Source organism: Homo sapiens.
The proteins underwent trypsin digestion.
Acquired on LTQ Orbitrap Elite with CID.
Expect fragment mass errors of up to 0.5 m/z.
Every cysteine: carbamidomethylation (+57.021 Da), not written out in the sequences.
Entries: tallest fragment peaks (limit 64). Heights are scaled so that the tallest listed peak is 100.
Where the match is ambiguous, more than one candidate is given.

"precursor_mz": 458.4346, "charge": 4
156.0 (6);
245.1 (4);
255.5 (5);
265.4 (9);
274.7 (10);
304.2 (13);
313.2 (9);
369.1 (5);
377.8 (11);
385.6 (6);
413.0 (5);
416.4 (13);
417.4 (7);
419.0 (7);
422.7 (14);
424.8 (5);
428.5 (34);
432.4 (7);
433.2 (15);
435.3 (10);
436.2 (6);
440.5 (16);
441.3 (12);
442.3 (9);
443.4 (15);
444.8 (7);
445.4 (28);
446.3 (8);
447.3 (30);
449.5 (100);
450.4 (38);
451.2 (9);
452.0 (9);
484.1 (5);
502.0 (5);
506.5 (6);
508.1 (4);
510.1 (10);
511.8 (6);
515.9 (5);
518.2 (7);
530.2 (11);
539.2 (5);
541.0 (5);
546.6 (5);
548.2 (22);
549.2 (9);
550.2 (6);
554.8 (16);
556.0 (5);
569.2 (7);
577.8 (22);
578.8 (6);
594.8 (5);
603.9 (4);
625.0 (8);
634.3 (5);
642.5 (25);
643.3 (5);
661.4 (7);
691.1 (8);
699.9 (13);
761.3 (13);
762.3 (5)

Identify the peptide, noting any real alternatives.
{"NHSGNDERDEEDEER": "99%"}

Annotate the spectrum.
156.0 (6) ?;
245.1 (4) ?;
255.5 (5) ?;
265.4 (9) ?;
274.7 (10) y(4)++;
304.2 (13) y(2);
313.2 (9) b(6)++;
369.1 (5) ?;
377.8 (11) b(7)++;
385.6 (6) ?;
413.0 (5) ?;
416.4 (13) ?;
417.4 (7) ?;
419.0 (7) ?;
422.7 (14) ?;
424.8 (5) ?;
428.5 (34) b(11)+++;
432.4 (7) ?;
433.2 (15) y(3);
435.3 (10) ?;
436.2 (6) ?;
440.5 (16) ?;
441.3 (12) ?;
442.3 (9) ?;
443.4 (15) ?;
444.8 (7) ?;
445.4 (28) ?;
446.3 (8) ?;
447.3 (30) ?;
449.5 (100) ?;
450.4 (38) ?;
451.2 (9) ?;
452.0 (9) ?;
484.1 (5) ?;
502.0 (5) ?;
506.5 (6) ?;
508.1 (4) ?;
510.1 (10) b(5);
511.8 (6) ?;
515.9 (5) ?;
518.2 (7) ?;
530.2 (11) y(4)-H2O or y(8)-H2O++;
539.2 (5) y(8)++;
541.0 (5) ?;
546.6 (5) ?;
548.2 (22) y(4);
549.2 (9) y(4) isotope;
550.2 (6) ?;
554.8 (16) ?;
556.0 (5) ?;
569.2 (7) ?;
577.8 (22) b(10)++;
578.8 (6) ?;
594.8 (5) ?;
603.9 (4) y(9)++;
625.0 (8) ?;
634.3 (5) ?;
642.5 (25) b(11)++;
643.3 (5) ?;
661.4 (7) y(10)++;
691.1 (8) ?;
699.9 (13) b(12)++;
761.3 (13) ?;
762.3 (5) ?

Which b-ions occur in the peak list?
b5, b6, b7, b10, b11 and b12.

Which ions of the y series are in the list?
y2, y3, y4, y8, y9 and y10.